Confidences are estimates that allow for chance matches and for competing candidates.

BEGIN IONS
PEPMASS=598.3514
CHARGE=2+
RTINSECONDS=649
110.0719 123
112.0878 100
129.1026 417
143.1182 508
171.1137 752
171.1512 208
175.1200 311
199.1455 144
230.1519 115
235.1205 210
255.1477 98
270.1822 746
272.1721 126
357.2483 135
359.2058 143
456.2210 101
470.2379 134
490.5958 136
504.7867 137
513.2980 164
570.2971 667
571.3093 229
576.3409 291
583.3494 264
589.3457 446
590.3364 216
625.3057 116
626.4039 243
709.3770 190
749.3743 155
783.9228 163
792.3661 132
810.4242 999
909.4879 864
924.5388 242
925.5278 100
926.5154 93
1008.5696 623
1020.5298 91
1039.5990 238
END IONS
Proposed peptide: AVVVTRPNSPR, 0.99
Monoisotopic mass: 1194.6833 Da
Precursor error: +4.1 ppm
Explained intensity: 71%
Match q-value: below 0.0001
Stretches of unproven order: A1-V2, V4-R6, P7-N8
Fragment ions:
m/z 175.1200: y1
m/z 272.1721: y2
m/z 359.2058: y3
m/z 570.2971: y5
m/z 926.5154: y8
m/z 513.2980: y9 2+
m/z 171.1137: b2
m/z 270.1822: b3
m/z 626.4039: b6
m/z 924.5388: b9
m/z 255.1477: y2-NH3
m/z 456.2210: y4-NH3
m/z 709.3770: y6-NH3
m/z 810.4242: y7-NH3
m/z 909.4879: y8-NH3
m/z 1008.5696: y9-NH3
m/z 504.7867: y9-NH3 2+
m/z 143.1182: a2
m/z 589.3457: precursor-H2O 2+
m/z 171.1512: int. VV-CO
m/z 199.1455: int. VV
m/z 112.0878: imm. R-NH3

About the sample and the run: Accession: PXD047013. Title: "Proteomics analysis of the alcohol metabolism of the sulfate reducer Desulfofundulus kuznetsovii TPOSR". The sample was obtained from Desulfofundulus sp. TPOSR. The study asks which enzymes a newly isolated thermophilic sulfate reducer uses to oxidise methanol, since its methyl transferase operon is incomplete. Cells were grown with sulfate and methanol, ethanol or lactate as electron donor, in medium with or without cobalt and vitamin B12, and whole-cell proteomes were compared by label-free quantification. The sample: strain: TPOSR (DSM 110707); genome: GCF_011393055.1; material: cells; treatment: lactate (20 mM) as electron donor; time: mid-exponential phase. Protein digestion was performed with trypsin. Run on Orbitrap Exploris 480, fragmented with HCD.